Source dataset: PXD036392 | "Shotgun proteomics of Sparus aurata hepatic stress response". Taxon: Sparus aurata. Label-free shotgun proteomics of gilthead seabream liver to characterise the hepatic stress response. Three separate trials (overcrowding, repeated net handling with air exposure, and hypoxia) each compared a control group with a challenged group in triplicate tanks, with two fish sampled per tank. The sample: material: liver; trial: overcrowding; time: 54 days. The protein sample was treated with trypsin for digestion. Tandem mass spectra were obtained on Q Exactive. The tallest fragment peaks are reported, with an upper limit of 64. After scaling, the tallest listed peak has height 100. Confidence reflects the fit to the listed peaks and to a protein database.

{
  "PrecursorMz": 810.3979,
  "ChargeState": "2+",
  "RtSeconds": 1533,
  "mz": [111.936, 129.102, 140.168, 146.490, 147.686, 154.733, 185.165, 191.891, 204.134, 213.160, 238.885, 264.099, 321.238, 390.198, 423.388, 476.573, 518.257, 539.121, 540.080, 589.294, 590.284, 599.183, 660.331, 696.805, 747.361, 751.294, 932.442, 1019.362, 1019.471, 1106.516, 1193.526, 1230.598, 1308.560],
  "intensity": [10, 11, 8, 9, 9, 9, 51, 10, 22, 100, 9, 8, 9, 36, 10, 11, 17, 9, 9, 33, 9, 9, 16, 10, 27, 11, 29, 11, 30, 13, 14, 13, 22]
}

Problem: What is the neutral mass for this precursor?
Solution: The m/z less the proton mass (1.00728), all multiplied by 2, is 1618.781 Da.

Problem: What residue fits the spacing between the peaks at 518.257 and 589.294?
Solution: Taking the difference yields 71.037, in agreement with alanine (A), residue mass 71.037.

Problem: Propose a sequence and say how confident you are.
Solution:
- VLVDSSSGQSAAQGEGK [0.99]

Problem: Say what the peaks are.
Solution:
y2	204.134
y4	390.198
y5	518.257
y6	589.294
y7	660.331
y8	747.361
y10	932.442
y11	1019.471
y12	1106.516
y14	1308.560
b2	213.160
b13	1230.598
y1-H2O	129.102
a2	185.165

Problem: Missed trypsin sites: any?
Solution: Zero missed sites.

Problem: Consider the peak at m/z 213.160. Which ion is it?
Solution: Identity of m/z 213.160: b2 - the first 2 residues (VL), charge 1+.

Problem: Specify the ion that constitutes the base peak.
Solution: That's b2 at m/z 213.160, in other words the first 2 residues (VL), charge 1+.

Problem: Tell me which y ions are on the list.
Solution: y2, y4, y5, y6, y7, y8, y10, y11, y12 and y14.